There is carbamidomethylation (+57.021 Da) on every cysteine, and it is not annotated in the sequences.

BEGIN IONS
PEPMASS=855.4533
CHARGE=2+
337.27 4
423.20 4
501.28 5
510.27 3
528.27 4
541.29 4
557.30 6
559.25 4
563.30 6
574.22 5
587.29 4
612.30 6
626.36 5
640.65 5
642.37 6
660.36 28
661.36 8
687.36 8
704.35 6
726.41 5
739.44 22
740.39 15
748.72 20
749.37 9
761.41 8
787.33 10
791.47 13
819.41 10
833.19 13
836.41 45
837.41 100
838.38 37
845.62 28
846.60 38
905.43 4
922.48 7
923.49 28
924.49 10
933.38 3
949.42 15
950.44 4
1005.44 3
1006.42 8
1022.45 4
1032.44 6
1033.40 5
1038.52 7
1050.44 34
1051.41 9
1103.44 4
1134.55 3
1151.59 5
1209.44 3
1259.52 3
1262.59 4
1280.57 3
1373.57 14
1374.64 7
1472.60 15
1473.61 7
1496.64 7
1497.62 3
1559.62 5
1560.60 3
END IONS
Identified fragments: 337.27 [y3], 563.30 [y5], 660.36 [y6], 761.41 [y7], 923.49 [y8], 1038.52 [y9], 1151.59 [y10], 1280.57 [y11], 1496.64 [y13], 748.72 [y13++], 559.25 [b5], 787.33 [b7], 949.42 [b8], 1050.44 [b9], 1373.57 [b12], 1472.60 [b13], 1559.62 [b14], 642.37 [y6-H2O], 905.43 [y8-H2O], 1134.55 [y10-NH3], 1262.59 [y11-H2O], 541.29 [b5-H2O], 1032.44 [b9-H2O], 1022.45 [a9], 846.60 [precursor-H2O++], 661.36 [y6 M+1], 924.49 [y8 M+1], 950.44 [b8 M+1], 1051.41 [b9 M+1], 1374.64 [b12 M+1], 1473.61 [b13 M+1], 1497.62 [y13 M+1], 1560.60 [b14 M+1]
Leading candidate: NVSEELDR(+6)TPPEVSK(+4)
Assignment confidence: 0.99
Competing matches: -
Mods: a heavy SILAC label on R8 and a SILAC label on K15
Theoretical neutral mass: 1708.8877 Da
Explained intensity: 46%
Backbone bonds with an ion: 11 of 14
From protein: Splicing factor 3B subunit 3 (SF3B3, Q15393)
Protein positions: 1192-1206
Observed mass: 1708.892 Da

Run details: Material from Homo sapiens was analysed. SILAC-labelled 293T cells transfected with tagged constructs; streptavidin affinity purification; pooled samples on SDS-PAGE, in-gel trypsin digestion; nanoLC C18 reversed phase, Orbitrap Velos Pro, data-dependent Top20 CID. Conditions of this sample: strain: 293T; material: cell lysate; extract: streptavidin affinity purification. The digestion used trypsin. The mass spectrometer was LTQ Orbitrap Velos. Fragments were measured at unit resolution, so match them within 0.5 m/z.